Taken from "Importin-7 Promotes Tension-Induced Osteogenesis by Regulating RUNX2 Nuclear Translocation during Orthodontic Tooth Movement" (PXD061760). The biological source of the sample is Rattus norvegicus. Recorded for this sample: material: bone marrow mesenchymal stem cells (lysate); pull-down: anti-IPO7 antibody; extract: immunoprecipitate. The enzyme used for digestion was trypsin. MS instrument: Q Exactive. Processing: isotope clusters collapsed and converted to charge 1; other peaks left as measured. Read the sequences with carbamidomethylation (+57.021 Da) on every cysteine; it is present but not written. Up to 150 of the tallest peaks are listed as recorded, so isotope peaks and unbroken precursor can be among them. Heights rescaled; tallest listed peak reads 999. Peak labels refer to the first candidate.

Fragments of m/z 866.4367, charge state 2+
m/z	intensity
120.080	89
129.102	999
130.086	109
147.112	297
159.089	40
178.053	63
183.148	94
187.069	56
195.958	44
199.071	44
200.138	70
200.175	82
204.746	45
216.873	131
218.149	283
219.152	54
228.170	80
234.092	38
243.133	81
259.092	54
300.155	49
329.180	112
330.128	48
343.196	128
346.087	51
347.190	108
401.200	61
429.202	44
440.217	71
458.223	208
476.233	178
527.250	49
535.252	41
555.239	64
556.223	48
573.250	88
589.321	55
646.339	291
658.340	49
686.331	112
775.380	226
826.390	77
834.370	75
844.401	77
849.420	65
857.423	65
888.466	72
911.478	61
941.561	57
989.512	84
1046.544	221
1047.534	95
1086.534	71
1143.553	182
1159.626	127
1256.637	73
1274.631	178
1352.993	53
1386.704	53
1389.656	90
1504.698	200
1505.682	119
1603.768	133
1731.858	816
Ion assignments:
147.112 → y1+
218.149 → y2+
347.190 → y3+
476.233 → y4+
589.321 → y5+
646.339 → y6+
775.380 → y7+
888.466 → y8+
989.512 → y9+
1046.544 → y10+
1159.626 → y11+
1274.631 → y12+
1389.656 → y13+
1504.698 → y14+
1603.768 → y15+
228.170 → b2+
343.196 → b3+
458.223 → b4+
573.250 → b5+
686.331 → b6+
844.401 → b8+
1086.534 → b10+
1143.553 → b11+
1256.637 → b12+
129.102 → y1-H2O+
130.086 → y1-NH3+
200.138 → y2-H2O+
329.180 → y3-H2O+
440.217 → b4-H2O+
555.239 → b5-H2O+
556.223 → b5-NH3+
826.390 → b8-H2O+
535.252 → b10-NH3++
200.175 → a2+
658.340 → a6+
857.423 → precursor-H2O++
1731.858 → precursor+
243.133 → internal IE
259.092 → internal EE
300.155 → internal IEG
330.128 → internal VDD
346.087 → internal DDD
401.200 → internal GTIE
219.152 → y2+ isotope
Best match: KVDDDLGTIEGLEEAK (almost certain)
Modifications: none
Monoisotopic mass: 1730.8574 Da
Mass error: +0.8 ppm
Bond coverage: 15 of 15
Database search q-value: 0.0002
Protein's organism: Rattus norvegicus
Observed mass: 1730.859 Da
Order taken from the database: none